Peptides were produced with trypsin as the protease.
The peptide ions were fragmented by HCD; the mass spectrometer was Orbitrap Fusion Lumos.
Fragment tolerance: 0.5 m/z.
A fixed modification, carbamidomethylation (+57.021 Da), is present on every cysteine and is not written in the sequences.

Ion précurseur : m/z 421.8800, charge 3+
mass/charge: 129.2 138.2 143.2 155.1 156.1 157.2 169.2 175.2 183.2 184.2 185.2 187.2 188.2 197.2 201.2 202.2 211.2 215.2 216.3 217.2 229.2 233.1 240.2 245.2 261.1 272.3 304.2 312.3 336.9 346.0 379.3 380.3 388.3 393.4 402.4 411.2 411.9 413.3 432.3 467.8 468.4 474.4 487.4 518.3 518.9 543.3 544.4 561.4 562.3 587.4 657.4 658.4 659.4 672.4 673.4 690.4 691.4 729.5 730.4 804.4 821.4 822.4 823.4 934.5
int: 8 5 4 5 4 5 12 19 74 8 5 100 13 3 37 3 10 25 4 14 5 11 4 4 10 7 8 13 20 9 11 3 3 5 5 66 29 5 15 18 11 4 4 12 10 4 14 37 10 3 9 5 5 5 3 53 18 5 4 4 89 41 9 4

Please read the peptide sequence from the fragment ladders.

The precursor, m/z 421.8800 with charge state 3+, has neutral mass 1262.618 Da.

The y ladder begins at 19.018 (water plus a proton) and is read from the C-terminus:
y1 175.2: +156.2 = R
y2 304.2: +129.0 = E
y3 432.3: +128.1 = K/Q
y4 561.4: +129.1 = E
y5 690.4: +129.0 = E
y6 821.4: +131.0 = M
y7 934.5: +113.1 = L/I
The whole peptide (MH+) lies 329.1 above the last y ion, matching an unresolved gap

From these steps alone: [329.1 Da]LMEE(K/Q)ER. L is written for L/I.

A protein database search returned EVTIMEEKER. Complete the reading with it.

- EVT: calculated 329.159, observed 329.1
Whole peptide: calculated 1262.618 Da, measured 1262.618.

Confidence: 99%
Peaks accounted for: 821.4 [y6]; 411.2 [y6 2+]; 690.4 [y5]; 822.4 [y6 isotope]; 561.4 [y4]; 201.2 [a2]; 336.9 [y5-H2O 2+]; 175.2 [y1]; 691.4 [y5 isotope]; 467.8 [y7 2+]; 432.3 [y3]; 544.4 [y4-NH3]; 312.3 [b3-H2O or y7 3+]; 518.3 [y8 2+]; 379.3 [y9 3+]; 211.2 [b2-H2O]; 562.3 [y4 isotope]; 346.0 [y5 2+ or y8 3+]; 304.2 [y2]; 672.4 [y5-H2O]; 229.2 [b2]; 157.2 [y1-H2O]; 934.5 [y7]; 543.3 [y4-H2O]